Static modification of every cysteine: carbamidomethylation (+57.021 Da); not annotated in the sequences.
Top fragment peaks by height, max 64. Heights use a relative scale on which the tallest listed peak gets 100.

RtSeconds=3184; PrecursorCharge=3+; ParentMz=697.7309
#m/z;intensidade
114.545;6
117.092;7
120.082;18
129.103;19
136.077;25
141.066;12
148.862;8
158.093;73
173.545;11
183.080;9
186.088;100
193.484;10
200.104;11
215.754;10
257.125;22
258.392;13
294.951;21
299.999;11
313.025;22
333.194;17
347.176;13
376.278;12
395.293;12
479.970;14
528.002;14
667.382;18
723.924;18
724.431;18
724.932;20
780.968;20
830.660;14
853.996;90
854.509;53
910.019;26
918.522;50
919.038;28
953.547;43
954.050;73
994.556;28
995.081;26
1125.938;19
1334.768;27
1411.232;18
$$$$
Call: NAAQFLLSTNDKTIKLWK
Chance of being right: 0.90
PTMs: none; Calculated monoisotopic mass: 2090.1524 Da; Share of listed intensity explained: 50%; Protein match: Serine/threonine-protein phosphatase 2A 55 kDa regulatory subunit B alpha isoform (PPP2R2A, P63151); Residues: 106-123; Precursor neutral mass: 2090.171 Da
Fragment matches: 333.194 [y2], 667.382 [y11++], 723.924 [y12++], 853.996 [y14++], 953.547 [y16++], 186.088 [b2], 257.125 [b3], 129.103 [y1-H2O], 158.093 [a2], 347.176 [AQF internal], 120.082 [F immonium], 724.431 [y12++ isotope], 724.932 [y12++ 2nd isotope], 954.050 [y16++ isotope]

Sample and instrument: Sample from Homo sapiens. Cleaved with trypsin. These are HCD spectra.